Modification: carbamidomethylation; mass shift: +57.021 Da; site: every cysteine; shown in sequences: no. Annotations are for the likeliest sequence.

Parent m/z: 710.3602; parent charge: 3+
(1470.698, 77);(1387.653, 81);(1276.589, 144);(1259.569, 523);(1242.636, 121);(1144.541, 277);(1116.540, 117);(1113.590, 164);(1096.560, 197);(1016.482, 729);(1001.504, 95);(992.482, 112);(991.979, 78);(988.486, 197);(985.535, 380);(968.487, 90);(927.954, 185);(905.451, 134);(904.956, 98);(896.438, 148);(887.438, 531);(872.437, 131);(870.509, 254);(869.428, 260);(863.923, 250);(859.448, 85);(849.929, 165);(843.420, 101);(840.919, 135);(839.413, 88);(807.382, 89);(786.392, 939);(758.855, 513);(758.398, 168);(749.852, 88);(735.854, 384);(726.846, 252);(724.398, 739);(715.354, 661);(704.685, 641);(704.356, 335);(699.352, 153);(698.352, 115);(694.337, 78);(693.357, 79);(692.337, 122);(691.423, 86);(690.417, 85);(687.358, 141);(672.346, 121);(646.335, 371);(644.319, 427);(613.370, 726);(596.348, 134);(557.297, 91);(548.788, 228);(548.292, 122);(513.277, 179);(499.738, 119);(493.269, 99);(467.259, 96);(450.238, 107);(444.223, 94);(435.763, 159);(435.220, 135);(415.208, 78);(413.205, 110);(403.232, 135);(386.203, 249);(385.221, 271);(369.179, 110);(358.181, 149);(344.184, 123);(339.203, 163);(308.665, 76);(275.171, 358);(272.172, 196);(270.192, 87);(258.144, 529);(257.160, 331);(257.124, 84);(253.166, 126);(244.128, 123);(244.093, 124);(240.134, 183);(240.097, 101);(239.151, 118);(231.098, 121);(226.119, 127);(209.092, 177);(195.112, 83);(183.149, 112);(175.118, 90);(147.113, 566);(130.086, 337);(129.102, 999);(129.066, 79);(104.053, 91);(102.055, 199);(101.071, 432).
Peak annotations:
101.071  imm(Q)
102.055  imm(E)
104.053  imm(M)
129.102  y1-H2O
130.086  y1-NH3
147.113  y1
231.098  TE internal
244.093  DQ internal
244.128  DK internal
253.166  b2-NH3
257.124  QQ internal
257.160  y2-H2O
258.144  y2-NH3
270.192  b2
275.171  y2
339.203  PLQ internal
358.181  b6++
385.221  b3
386.203  y3-NH3
403.232  y3
435.220  b8-H2O++
444.223  b8++
467.259  PLQQ internal
493.269  y8++
499.738  b9-H2O++
513.277  b4
548.292  y9-H2O++
548.788  y9-NH3++
557.297  y9++
613.370  y5
644.319  b5
672.346  y11++
687.358  a6
694.337  b12++
699.352  y12-NH3++
704.356  precursor-H2O+++
704.685  precursor-NH3+++
715.354  b6
724.398  y6-H2O
749.852  b13-H2O++
758.398  a7
758.855  b13++
786.392  b7
807.382  b14++
859.448  a8
863.923  b15++
869.428  b8-H2O
870.509  y7
887.438  b8
927.954  b16++
985.535  y8
988.486  a9
991.979  b17++
992.482  b17++ iso1
1016.482  b9
1096.560  y9-NH3
1113.590  y9
1116.540  a10
1144.541  b10
1242.636  y10
1259.569  b11
1387.653  b12
Peptide candidates:
1) IRDQMAATEQDKT[Formyl]PLQQK, probability 0.90
Modifications: formylation on T13 | Formula: C88H149N27O32S | Monoisotopic mass: 2128.0583 Da | Error: +0.2 ppm | Matched intensity: 77% | Bonds covered: 16 of 17 | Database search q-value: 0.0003 | Measured neutral mass: 2128.059 Da

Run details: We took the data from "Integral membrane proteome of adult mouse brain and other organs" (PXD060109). This sample is of Mus musculus origin. Proteins were cut into peptides with trypsin.